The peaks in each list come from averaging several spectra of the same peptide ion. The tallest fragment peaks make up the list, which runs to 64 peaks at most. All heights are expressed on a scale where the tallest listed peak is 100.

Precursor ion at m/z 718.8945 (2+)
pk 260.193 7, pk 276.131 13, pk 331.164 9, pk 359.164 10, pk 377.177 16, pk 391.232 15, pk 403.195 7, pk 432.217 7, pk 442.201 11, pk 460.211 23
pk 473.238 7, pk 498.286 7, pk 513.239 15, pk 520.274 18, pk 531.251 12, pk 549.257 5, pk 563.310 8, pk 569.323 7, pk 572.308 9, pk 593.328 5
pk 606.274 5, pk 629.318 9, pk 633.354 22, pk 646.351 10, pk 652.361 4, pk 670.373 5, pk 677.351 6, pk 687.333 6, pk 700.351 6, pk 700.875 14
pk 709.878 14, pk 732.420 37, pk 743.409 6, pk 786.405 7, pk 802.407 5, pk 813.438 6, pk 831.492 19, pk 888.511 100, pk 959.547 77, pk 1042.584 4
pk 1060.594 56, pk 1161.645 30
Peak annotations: 260.193 is y2+ | 391.232 is y3+ | 520.274 is y4+ | 633.354 is y5+ | 732.420 is y6+ | 831.492 is y7+ | 888.511 is y8+ | 959.547 is y9+ | 1060.594 is y10+ | 1161.645 is y11+ | 276.131 is b3+ | 377.177 is b4+ | 549.257 is b6+ | 606.274 is b7+ | 1042.584 is y10-H2O+ | 359.164 is b4-H2O+ | 460.211 is b5-H2O+ | 531.251 is b6-H2O+ | 687.333 is b8-H2O+ | 786.405 is b9-H2O+ | 709.878 is precursor-H2O++ | 473.238 is int. VLEM
Best match: GAFTTAGVVLEMIK
Posterior probability: 0.99
Close rivals: none in contention
PTMs: none
Chemical formula: C65H109N15O19S
Monoisotopic mass: 1435.7745 Da
Matched intensity: 76%
Bond coverage: 10 of 13

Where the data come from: Organism(s): Zea mays. Fragmented using CID.